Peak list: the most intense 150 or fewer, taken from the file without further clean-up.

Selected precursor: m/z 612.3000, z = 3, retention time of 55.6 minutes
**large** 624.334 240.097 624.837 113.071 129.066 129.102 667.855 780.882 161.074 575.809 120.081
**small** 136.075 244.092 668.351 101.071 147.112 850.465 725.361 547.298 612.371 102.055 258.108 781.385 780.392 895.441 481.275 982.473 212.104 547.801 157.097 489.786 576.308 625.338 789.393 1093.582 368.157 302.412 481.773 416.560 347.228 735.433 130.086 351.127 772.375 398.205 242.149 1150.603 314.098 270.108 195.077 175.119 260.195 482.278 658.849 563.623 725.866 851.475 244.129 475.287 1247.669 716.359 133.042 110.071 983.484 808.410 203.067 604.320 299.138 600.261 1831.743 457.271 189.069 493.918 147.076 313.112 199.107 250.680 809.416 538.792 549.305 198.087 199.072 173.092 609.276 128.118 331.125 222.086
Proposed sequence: EQQDSPGN[Deamidated]KDFLQSLK
Probability: 0.99
Theoretical neutral mass: 1833.8745 Da | Backbone bonds with an ion: 13 of 15 | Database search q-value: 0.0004 | Protein: Alpha-2-antiplasmin (SERPINF2, P08697) | Organism: Homo sapiens
Interpreted peaks:
147.112 → y1 +K
260.195 → y2 +L
347.228 → y3 +S
475.287 → y4 +Q
735.433 → y6 +FL
850.465 → y7 +D
489.786 → y8^2+ +K
1093.582 → y9 +N[Deamidated]
547.298 → y9^2+
1150.603 → y10 +G
575.809 → y10^2+
1247.669 → y11 +P
624.334 → y11^2+
667.855 → y12^2+ +S
725.361 → y13^2+ +D
789.393 → y14^2+ +Q
258.108 → b2 +EQ
129.102 → y1-H2O
130.086 → y1-NH3
457.271 → y4-H2O
481.275 → y8-NH3^2+
538.792 → y9-NH3^2+
658.849 → y12-H2O^2+
716.359 → y13-H2O^2+
780.392 → y14-H2O^2+
780.882 → y14-NH3^2+
240.097 → b2-H2O
368.157 → b3-H2O
102.055 → a1
203.067 → int(DS)
242.149 → int(LQ)
244.092 → int(QD)
244.129 → int(N[Deamidated]K)
270.108 → int(PGN[Deamidated])
313.112 → int(QDS-H2O)
331.125 → int(QDS)
398.205 → int(PGN[Deamidated]K)
101.071 → imm(Q)
120.081 → imm(F)
481.773 → y8-NH3^2+ M+1
482.278 → y8-NH3^2+ M+2
547.801 → y9^2+ M+1
576.308 → y10^2+ M+1
624.837 → y11^2+ M+1
625.338 → y11^2+ M+2
668.351 → y12^2+ M+1
725.866 → y13^2+ M+1
781.385 → y14-NH3^2+ M+1
851.475 → y7 M+1

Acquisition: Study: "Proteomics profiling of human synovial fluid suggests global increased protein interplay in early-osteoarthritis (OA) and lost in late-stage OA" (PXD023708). The specimen is from Homo sapiens. Sample details: material: synovial fluid; clinical group: knee osteoarthritis. The proteins had been digested by trypsin. Acquired on Q Exactive HF-X with HCD.